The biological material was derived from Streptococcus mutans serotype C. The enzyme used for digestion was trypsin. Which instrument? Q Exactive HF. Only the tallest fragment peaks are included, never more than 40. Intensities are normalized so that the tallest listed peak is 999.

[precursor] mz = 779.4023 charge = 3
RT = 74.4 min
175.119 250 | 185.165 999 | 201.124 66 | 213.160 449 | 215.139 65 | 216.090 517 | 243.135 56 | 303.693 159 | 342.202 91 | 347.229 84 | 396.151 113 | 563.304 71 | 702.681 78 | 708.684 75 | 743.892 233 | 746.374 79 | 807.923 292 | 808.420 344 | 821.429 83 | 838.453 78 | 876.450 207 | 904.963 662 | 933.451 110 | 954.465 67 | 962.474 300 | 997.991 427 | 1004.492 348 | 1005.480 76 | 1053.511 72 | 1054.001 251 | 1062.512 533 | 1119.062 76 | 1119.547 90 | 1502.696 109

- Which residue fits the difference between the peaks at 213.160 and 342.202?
  The distance between the peaks is 129.042, which fits the residue mass of glutamate (E), 129.043.

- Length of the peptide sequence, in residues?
  Residues: 20.

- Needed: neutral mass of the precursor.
  The expression (m/z − 1.00728) × 3 evaluates to 2335.185 Da.

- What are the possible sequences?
  VLEADGHQWISYVSYSGIRR
P(correct): 90%

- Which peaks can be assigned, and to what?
  175.119 y1
185.165 a2
201.124 int(IS)
213.160 b2
215.139 int(LE-CO)
243.135 int(LE)
342.202 b3
708.684 y18^3
743.892 y12^2
746.374 y19^3
807.923 y13^2
808.420 y13^2 isotope
821.429 y7-NH3
838.453 y7
876.450 y14^2
904.963 y15^2
962.474 y16^2
997.991 y17^2
1053.511 y18-H2O^2
1054.001 y18-NH3^2
1062.512 y18^2
1119.062 y19^2